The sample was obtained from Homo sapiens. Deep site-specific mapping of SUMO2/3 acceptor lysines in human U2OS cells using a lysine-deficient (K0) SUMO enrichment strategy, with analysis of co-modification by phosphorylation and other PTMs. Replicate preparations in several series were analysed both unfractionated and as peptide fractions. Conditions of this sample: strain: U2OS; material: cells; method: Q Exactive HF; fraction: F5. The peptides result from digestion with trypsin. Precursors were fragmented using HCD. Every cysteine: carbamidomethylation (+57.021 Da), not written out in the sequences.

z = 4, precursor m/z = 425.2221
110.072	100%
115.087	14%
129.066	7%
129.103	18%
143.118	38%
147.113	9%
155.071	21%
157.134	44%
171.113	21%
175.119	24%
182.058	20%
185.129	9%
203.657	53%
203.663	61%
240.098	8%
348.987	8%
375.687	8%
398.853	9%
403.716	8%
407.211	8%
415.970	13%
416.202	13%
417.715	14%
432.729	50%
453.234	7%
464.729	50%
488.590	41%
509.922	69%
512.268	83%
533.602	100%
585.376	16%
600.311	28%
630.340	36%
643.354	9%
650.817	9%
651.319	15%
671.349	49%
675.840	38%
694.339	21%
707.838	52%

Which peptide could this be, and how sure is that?
VALNSREPHM(+15.99)CLVR, 0.99

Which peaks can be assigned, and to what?
y1 +R: 175.12
y5: 694.34
y6^2+ +H: 416.20
y7^2+ +P: 464.73
y10^2+ +SRE: 650.82
y11^2+ +N: 707.84
y12^3+ +L: 509.92
y13^3+ +A: 533.60
b2 +VA: 171.11
y5-CH4SO: 630.34
y7-CH4SO^2+: 432.73
y11-CH4SO^2+: 675.84
a2: 143.12
int AL-CO: 157.13
int AL: 185.13
imm(H): 110.07

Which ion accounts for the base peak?
For m/z 110.072, the assignment is imm(H): the immonium ion of histidine.